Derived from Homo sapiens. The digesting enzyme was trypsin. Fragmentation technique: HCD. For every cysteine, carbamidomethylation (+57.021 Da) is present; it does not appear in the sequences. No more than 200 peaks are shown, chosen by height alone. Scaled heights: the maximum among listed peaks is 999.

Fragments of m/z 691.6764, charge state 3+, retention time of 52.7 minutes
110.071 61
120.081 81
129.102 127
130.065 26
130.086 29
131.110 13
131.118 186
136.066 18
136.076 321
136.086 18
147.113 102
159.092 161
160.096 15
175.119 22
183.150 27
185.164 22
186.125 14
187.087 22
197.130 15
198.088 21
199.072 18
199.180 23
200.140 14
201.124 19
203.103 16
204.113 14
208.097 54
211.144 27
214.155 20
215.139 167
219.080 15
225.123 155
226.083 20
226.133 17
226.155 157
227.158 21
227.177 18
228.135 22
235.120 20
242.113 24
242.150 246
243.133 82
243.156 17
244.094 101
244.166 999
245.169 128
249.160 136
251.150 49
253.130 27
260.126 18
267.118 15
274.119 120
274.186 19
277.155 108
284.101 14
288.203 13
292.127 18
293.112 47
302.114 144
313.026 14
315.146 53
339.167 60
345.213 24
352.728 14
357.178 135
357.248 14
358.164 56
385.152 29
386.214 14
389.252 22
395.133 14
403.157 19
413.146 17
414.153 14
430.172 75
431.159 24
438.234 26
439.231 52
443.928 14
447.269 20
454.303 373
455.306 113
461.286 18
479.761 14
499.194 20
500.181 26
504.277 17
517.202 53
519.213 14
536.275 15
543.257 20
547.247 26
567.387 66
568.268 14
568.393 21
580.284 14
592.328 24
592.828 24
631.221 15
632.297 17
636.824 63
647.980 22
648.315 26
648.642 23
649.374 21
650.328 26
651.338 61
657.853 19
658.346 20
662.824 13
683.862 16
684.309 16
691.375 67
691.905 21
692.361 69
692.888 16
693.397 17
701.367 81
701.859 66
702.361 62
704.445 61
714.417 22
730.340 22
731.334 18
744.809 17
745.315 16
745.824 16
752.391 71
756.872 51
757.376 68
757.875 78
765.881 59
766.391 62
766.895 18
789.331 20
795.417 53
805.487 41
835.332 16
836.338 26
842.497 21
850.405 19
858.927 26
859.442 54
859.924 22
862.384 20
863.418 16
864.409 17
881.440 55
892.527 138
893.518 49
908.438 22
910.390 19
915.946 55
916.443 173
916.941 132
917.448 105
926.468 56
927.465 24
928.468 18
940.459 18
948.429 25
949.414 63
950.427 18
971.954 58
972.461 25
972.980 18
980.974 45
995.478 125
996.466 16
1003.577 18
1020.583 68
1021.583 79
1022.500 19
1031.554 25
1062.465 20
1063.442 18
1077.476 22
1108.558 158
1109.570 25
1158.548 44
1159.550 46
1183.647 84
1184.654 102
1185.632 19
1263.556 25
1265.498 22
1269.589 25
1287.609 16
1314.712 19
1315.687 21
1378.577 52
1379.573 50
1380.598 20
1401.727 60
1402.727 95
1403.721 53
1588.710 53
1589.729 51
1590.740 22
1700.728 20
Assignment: IQDWQ[Deamidated]SMYQSTHIPIPK
Assignment confidence: 99%
Calculated mass: 2072.0037 Da
Precursor error: +1.8 ppm
Protein: WASH complex subunit 5 (WASHC5, Q12768)
Residues: 794-810
Taxon: Homo sapiens
Stretches of unproven order: I1-Q2
Peak labels: 244.166 y_2, 454.303 y_4, 136.076 Y immonium, 242.150 b_2, 916.443 y_15²⁺, 159.092 W immonium, 226.155 y_2-H2O, 225.123 b_2-NH3, 302.114 int(DW), 892.527 y_8, 357.178 b_3, 916.941 y_15²⁺ isotope, 245.169 y_2 isotope, 129.102 y_1-H2O, 274.119 int(DW-CO), 455.306 y_4 isotope, 917.448 y_15²⁺ 2nd isotope, 147.113 y_1, 1184.654 y_10 isotope, 244.094 int(QD), 1402.727 y_12 isotope, 1183.647 y_10, 701.367 y_12²⁺, 1021.583 y_9 isotope, 757.875 y_13-NH3²⁺ isotope, 430.172 int(QDW), 757.376 y_13-NH3²⁺, 1020.583 y_9, 567.387 y_5, 110.071 H immonium, 704.445 y_6, 1401.727 y_12, 339.167 b_3-H2O, 765.881 y_13²⁺, 971.954 y_16-NH3²⁺, 1403.721 y_12 2nd isotope, 439.231 int(STHI), 756.872 y_13-H2O²⁺, 251.150 int(HI), 805.487 y_7, 130.086 y_1-NH3, 183.150 int(IP-CO), 211.144 int(IP), 858.927 y_14²⁺, 972.461 y_16-NH3²⁺ isotope, 592.328 y_10²⁺, 592.828 y_10²⁺ isotope, 431.159 int(DWQ[Deamidated]), 227.158 y_2-H2O isotope, 568.393 y_5 isotope, 543.257 b_4, 214.155 a_2, 657.853 y_11²⁺, 850.405 y_14-NH3²⁺, 292.127 int(YQ), 461.286 int(HIPI), 243.156 b_2 isotope, 744.809 b_12-H2O²⁺, 745.315 b_12-H2O²⁺ isotope, 160.096 W immonium isotope, 219.080 int(SM), 357.248 y_3, 352.728 y_6²⁺